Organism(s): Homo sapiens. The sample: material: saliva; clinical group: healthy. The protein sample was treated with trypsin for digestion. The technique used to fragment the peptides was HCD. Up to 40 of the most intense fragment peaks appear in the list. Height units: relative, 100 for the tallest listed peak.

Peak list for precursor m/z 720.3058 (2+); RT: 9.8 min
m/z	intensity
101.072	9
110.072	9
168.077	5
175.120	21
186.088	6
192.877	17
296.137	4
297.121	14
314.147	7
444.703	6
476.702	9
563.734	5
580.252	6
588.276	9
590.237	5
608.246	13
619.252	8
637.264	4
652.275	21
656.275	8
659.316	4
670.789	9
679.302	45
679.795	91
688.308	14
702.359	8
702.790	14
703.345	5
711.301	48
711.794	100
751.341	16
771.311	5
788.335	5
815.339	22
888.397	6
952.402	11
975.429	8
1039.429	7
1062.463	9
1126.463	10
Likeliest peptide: QGQSSHYSQM[Oxidation]DR
Match probability: 0.99
Could also be: nothing close
Calculated monoisotopic mass: 1438.5895 Da | Protein: Repetin (RPTN, Q6XPR3) | Organism: Homo sapiens | Precursor neutral mass: 1438.597 Da
Annotated peaks:
101.072 → a1+
110.072 → imm H
168.077 → b2-H2O+
175.120 → y1+
186.088 → b2+
296.137 → b3-H2O+
297.121 → b3-NH3+
314.147 → b3+
444.703 → y7-CH4SO++
476.702 → y7++
563.734 → y9++
588.276 → y5-CH4SO+
608.246 → b6-NH3+
619.252 → y10-NH3++
652.275 → y5+
656.275 → y11++
688.308 → precursor-CH4SO++
711.301 → precursor-H2O++
711.794 → precursor-NH3++
751.341 → y6-CH4SO+
771.311 → b7-NH3+
788.335 → b7+
815.339 → y6+
888.397 → y7-CH4SO+
952.402 → y7+
975.429 → y8-CH4SO+
1039.429 → y8+
1062.463 → y9-CH4SO+
1126.463 → y9+